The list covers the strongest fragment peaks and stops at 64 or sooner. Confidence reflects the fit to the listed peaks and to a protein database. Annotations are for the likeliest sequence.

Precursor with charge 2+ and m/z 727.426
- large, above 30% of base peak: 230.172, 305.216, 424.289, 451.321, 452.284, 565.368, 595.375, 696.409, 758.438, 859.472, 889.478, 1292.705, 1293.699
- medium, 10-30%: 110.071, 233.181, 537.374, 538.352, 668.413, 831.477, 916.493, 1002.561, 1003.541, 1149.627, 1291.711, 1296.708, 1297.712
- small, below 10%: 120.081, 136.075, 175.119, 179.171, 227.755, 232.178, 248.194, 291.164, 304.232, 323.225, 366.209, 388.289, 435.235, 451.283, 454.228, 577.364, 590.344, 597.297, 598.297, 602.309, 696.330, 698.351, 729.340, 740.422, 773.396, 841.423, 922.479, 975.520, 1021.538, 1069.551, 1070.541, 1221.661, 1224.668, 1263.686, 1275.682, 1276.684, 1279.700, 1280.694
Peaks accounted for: 120.081: imm. F, 136.075: imm. Y, 305.216: cleaved tag, 424.289: a1, 451.321: y1, 452.284: b1, 537.374: a2, 538.352: y2, 565.368: b2, 577.364: y3-H2O, 595.375: y3, 668.413: a3, 696.409: b3, 740.422: y4-H2O, 758.438: y4, 831.477: a4, 859.472: b4, 889.478: y5, 916.493: b5, 1002.561: y6
Top candidate: [TMTpro]-FLMYGSK[TMTpro]
Probability correct: 99%
Competing matches: nothing close
Mods: a TMTpro tag on the N-terminus and a TMTpro tag on K7
Elemental formula: C56[13C]14H110N10[15N]4O16S
Monoisotopic mass: 1452.8296 Da
Protein match: Pumilio homolog 3 (PUM3, Q15397)
Position in protein: 222-228

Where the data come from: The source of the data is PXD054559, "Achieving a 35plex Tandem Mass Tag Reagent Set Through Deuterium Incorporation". The specimen is from Homo sapiens. Experimental condition: material: cells. The digest was prepared with trypsin. The data were collected using HCD fragmentation.